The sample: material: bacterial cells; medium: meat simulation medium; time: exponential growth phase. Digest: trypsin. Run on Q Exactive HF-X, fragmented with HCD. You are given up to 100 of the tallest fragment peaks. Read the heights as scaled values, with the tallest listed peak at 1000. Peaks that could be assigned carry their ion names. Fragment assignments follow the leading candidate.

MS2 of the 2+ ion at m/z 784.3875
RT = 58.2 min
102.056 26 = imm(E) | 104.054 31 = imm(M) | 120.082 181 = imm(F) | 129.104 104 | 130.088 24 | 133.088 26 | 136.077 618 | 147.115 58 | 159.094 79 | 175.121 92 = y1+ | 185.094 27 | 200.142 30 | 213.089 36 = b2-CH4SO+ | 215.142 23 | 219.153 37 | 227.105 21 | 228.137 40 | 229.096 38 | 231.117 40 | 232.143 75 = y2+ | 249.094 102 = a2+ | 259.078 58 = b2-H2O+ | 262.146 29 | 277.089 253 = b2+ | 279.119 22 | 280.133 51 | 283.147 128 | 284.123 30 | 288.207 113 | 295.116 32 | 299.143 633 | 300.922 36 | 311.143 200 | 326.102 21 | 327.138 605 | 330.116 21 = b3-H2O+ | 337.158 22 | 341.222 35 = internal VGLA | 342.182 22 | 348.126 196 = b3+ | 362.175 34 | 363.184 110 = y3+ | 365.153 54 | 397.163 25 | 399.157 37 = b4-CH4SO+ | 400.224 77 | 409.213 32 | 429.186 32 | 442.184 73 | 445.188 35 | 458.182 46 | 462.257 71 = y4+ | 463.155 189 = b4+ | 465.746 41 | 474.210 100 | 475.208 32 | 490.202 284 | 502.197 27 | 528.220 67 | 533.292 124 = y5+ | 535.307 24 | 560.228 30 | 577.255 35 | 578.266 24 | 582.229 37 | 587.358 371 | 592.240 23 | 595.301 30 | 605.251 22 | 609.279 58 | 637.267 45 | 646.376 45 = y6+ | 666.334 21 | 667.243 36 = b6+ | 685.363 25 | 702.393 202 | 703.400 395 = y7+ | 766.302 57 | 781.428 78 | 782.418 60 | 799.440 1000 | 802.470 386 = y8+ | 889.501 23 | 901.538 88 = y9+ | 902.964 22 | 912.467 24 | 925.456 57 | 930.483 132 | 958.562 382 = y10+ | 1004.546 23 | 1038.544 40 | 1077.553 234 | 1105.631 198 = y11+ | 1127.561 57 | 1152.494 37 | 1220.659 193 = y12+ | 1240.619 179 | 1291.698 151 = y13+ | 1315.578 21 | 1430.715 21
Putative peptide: M(ox)EADFGVVGLAVMGR
Estimated confidence: 0.90
Modifications: oxidation on M1
Theoretical neutral mass: 1566.7534 Da
Intensity explained: 33%
Cleavages seen: 13 of 14
Observed mass: 1566.760 Da
Residues the ladder does not order: M1-E2